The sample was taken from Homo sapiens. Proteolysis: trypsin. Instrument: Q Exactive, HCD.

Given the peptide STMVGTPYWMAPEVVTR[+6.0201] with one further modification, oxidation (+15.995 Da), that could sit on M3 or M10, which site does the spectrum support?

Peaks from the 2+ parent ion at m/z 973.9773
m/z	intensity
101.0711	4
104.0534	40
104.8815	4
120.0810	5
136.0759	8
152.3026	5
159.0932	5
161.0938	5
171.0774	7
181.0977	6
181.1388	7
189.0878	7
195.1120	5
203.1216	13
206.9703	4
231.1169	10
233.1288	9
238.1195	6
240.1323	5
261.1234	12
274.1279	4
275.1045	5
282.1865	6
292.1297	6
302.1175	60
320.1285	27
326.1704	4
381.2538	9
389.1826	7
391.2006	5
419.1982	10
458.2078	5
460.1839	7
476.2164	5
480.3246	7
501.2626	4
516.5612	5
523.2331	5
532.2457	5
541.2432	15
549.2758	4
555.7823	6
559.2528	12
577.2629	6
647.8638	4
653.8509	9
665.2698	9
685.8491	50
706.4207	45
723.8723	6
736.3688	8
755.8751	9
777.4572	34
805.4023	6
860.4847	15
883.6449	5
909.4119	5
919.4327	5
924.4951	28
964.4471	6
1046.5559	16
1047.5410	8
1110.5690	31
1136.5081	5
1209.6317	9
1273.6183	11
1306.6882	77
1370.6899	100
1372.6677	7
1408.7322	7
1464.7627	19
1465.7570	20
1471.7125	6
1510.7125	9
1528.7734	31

Putting the modification on M10 matches y(11)++ at 685.8491, y(9) at 1110.5690 and y(11) at 1370.6899; putting it on M3 does not. It is on M10, making the peptide STMVGTPYWM[+15.9949]APEVVTR[+6.0201].

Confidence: near certain
Ions assigned:
imm(M) 104.0534
imm(Y) 136.0759
imm(W) 159.0932
a(2) 161.0938
b(2)-H2O 171.0774
y(1) 181.1388
b(2) 189.0878
MV-CO internal 203.1216
MV internal 231.1169
PY-CO internal 233.1288
PY internal 261.1234
y(2) 282.1865
a(3) 292.1297
b(3)-H2O 302.1175
b(3) 320.1285
PEV internal 326.1704
y(3) 381.2538
TMVG internal 389.1826
a(4) 391.2006
b(4) 419.1982
b(5)-H2O 458.2078
b(5) 476.2164
y(4) 480.3246
y(9)++ 555.7823
b(6)-H2O 559.2528
b(6) 577.2629
y(11)-CH4SO++ 653.8509
y(11)++ 685.8491
y(6) 706.4207
y(12)++ 736.3688
y(13)-H2O++ 755.8751
y(7) 777.4572
y(14)-H2O++ 805.4023
y(8) 924.4951
y(9) 1110.5690
y(10)-CH4SO 1209.6317
y(10) 1273.6183
y(11)-CH4SO 1306.6882
y(11) 1370.6899
y(13)-CH4SO 1464.7627
y(13)-CH4SO isotope 1465.7570
y(12) 1471.7125
y(13) 1528.7734